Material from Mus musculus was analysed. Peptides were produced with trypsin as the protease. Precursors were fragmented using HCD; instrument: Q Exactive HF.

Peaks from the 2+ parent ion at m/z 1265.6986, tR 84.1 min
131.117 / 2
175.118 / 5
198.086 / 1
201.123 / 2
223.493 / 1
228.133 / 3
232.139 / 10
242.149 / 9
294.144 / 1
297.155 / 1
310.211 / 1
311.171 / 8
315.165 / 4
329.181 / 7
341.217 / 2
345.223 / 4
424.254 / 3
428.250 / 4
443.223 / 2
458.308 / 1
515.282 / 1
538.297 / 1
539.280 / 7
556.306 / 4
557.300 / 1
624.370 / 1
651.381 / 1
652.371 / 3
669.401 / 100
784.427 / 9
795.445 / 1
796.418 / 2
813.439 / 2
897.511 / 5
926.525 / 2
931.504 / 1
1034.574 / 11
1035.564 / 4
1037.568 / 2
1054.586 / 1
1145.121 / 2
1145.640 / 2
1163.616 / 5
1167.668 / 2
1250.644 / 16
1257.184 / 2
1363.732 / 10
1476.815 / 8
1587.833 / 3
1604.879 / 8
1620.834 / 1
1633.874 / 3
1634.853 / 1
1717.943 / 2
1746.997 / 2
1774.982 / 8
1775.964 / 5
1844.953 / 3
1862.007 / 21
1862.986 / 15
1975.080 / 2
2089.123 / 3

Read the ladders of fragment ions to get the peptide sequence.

Precursor: m/z 1265.6986; charge: 2+; neutral mass: 2529.383 Da.

Series: y; read from: C-terminus; start: water plus a proton (19.018):
y1 175.118: +156.100 = R
y2 232.139: +57.021 = G
y3 345.223: +113.084 = L/I
y4 458.308: +113.085 = L/I
y ion 784.427: +326.119 = maybe Y + Y
y ion 897.511: +113.084 = L/I
y ion 1034.574: +137.063 = H
y ion 1163.616: +129.042 = E
y ion 1250.644: +87.028 = S
y ion 1363.732: +113.088 = L/I
y ion 1476.815: +113.083 = L/I
y ion 1604.879: +128.064 = Q
y ion 1774.982: +170.103 = a gap (could be A + V, or G + L/I, in either order)
y ion 1975.080: +200.098 = a gap (could be A + E, or L/I + S, or T + V, in either order)
y ion 2089.123: +114.043 = N
Remaining mass between the last y ion and MH+: 441.27 = residues left unassigned

b-ion ladder, read starting at the N-terminus, from a single proton (1.007):
b2 242.149: +241.142 = a gap (could be L/I + Q, in either order)
b3 329.181: +87.032 = S
b5 556.306: +227.125 = a gap (could be A + R, or L/I + N, or Q + V, in either order)
b6 669.401: +113.095 = L/I
b8 813.439: +144.038 = a gap (could be G + S, in either order)
b9 926.525: +113.086 = L/I
b10 1054.586: +128.061 = Q
b11 1167.668: +113.082 = L/I
b ion 1633.874: +466.206 = residues left unassigned

The complement of y 2089.123 lies 113.09 from b 329.181: L/I
The complement of y 1774.982 lies 87.01 from b 669.401: S
The complement of y 1774.982 lies 57.02 from b 813.439: G

What the steps support is [241.142 Da]SLNLSGLQLLSEHL[326.119 Da]LLGR; they leave the rest open. I and L are not distinguished.

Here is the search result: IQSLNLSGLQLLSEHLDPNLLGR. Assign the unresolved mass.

241.142 = IQ (calculated 241.143)
326.119 = DPN (calculated 326.123)
Its calculated mass is 2529.391 Da, and the precursor gives 2529.383.

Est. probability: 99%
Matched peaks:
- 669.401: b6
- 1862.007: b17
- 1250.644: y11
- 1034.574: y9
- 232.139: y2
- 1363.732: y12
- 242.149: b2
- 784.427: y7
- 1604.879: y14
- 1774.982: y16
- 311.171: b3-H2O
- 1476.815: y13
- 329.181: b3
- 539.280: b5-NH3
- 1163.616: y10
- 897.511: y8
- 175.118: y1
- 345.223: y3
- 556.306: b5
- 315.165: SLN internal
- 428.250: SLNL internal
- 228.133: LN internal
- 652.371: b6-NH3
- 424.254: b4-H2O
- 2089.123: y19
- 1844.953: b17-NH3
- 1587.833: y14-NH3
- 1633.874: b15
- 1257.184: precursor-NH3²⁺
- 1975.080: y18
- 796.418: b8-NH3
- 926.525: b9
- 813.439: b8
- 443.223: QSLN internal
- 201.123: SL internal
- 1167.668: b11
- 1717.943: y15
- 1145.121: y21²⁺
- 341.217: LNL internal
- 1746.997: b16
- 1037.568: b10-NH3
- 458.308: y4
- 1054.586: b10
- 931.504: b17²⁺
- 651.381: b6-H2O
- 297.155: SLN-H2O internal
- 538.297: b5-H2O
- 795.445: b8-H2O